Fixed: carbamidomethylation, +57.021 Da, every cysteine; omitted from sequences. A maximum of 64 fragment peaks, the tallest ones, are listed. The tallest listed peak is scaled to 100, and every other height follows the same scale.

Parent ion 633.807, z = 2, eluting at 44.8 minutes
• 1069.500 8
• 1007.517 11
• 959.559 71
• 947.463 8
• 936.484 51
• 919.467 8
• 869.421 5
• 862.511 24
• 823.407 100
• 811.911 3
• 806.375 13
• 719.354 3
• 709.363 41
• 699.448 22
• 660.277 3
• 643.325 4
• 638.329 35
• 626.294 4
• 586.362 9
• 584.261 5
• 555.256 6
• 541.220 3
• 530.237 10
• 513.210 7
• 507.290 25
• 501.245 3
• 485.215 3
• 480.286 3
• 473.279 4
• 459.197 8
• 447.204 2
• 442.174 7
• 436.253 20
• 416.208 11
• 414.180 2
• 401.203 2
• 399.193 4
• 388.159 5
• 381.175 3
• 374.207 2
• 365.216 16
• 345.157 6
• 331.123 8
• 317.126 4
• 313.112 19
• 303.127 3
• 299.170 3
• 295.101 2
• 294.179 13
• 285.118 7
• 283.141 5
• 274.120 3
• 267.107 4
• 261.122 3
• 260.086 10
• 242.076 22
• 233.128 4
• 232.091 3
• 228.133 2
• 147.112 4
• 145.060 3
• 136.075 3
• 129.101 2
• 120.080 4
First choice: N[+0.9840]GSALNAMAAAFK, probability 98%
Calculated monoisotopic mass: 1265.6074 Da
Cleavages seen: 10 of 12
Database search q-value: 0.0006
Order not fixed by the main ion series: N1-S3
Explained peaks:
y1	147.112
y2	294.179
y3	365.216
y4	436.253
y5	507.290
y6	638.329
y7	709.363
y8	823.407
y9	936.484
b3	260.086
b4	331.123
y1-H2O	129.101
y8-NH3	806.375
y9-NH3	919.467
b3-H2O	242.076
b4-H2O	313.112
b6-NH3	541.220
a2	145.060
a3	232.091
a4	303.127
internal LN	228.133
internal AMA	274.120
internal ALN	299.170
internal NAM	317.126
internal AMAA	345.157
internal NAMA	388.159
immonium F	120.080

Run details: The sample was obtained from Polytomella sp. SAG 198.80. Recorded for this sample: strain: SAG 198.80; material: cells; medium: HAP medium with acetate (1 gC/L); time: exponential growth phase. Enzyme: trypsin. Instrument = Q Exactive HF.